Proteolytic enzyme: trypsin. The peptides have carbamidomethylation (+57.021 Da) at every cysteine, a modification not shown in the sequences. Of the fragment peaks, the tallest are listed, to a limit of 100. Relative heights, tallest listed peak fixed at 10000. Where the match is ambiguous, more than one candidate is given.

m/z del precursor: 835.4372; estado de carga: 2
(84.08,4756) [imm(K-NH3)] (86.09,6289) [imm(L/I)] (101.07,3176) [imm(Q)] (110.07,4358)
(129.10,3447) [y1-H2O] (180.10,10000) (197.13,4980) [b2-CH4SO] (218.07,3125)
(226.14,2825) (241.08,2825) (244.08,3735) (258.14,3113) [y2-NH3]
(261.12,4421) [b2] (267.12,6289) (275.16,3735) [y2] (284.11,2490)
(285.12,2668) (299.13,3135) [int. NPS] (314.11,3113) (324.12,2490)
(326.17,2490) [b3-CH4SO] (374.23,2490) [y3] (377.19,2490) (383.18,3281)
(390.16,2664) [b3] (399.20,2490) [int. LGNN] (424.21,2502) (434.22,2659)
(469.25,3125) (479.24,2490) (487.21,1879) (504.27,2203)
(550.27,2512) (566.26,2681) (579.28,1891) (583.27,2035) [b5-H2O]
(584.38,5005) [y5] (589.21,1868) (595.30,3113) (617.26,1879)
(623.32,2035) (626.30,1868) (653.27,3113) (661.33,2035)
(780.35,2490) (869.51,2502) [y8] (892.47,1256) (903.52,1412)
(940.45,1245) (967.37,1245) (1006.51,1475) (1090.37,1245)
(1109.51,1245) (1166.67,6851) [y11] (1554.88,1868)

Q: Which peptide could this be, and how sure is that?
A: LM(+15.99)ENPSLGNNPLVQK
Probability correct: 99%

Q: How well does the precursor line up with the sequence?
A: Calculation gives m/z 835.4325, hence an error of +5.6 ppm.

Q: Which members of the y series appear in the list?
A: y2, y3, y5, y8 and y11.

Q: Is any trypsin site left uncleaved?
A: No missed sites.